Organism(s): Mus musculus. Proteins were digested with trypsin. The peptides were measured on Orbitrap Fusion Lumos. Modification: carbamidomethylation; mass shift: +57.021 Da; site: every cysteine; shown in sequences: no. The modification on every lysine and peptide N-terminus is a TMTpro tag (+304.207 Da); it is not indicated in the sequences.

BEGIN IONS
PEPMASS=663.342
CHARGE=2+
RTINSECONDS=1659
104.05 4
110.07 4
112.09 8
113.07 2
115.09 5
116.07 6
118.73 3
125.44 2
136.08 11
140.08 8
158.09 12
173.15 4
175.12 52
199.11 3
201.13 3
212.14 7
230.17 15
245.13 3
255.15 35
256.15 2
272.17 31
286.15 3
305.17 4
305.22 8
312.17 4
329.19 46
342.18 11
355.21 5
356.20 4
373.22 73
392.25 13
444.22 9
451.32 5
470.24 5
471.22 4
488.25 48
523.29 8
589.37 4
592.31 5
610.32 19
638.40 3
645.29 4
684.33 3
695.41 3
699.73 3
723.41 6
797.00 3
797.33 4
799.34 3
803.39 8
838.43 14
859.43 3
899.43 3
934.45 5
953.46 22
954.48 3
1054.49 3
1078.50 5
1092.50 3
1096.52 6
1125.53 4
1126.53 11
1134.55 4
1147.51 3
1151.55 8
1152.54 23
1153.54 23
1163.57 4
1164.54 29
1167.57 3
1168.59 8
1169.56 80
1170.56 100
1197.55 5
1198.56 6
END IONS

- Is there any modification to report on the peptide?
  No, there is none to report.

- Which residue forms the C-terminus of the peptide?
  R, arginine.

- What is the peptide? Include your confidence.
  SMSIDDTPR, 99%

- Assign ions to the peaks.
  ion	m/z
imm(M)	104.05
imm(R-NH3)	112.09
y1-NH3	158.09
y1	175.12
int. TP	199.11
int. SI	201.13
y2-NH3	255.15
y2	272.17
tag ion	305.22
y3-H2O	355.21
y3-NH3	356.20
y3	373.22
b1	392.25
y4-H2O	470.24
y4-NH3	471.22
y4	488.25
b2	523.29
b3-H2O	592.31
b3	610.32
a4	695.41
b4	723.41
y7	803.39
b5	838.43
b6	953.46
b8	1151.55

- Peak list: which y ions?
  y1, y2, y3, y4 and y7.

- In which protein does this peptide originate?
  Dedicator of cytokinesis protein 7 (Dock7, Q8R1A4), residues 180 to 188.

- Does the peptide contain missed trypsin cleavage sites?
  It has none.

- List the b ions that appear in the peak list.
  b1, b2, b3, b4, b5, b6 and b8.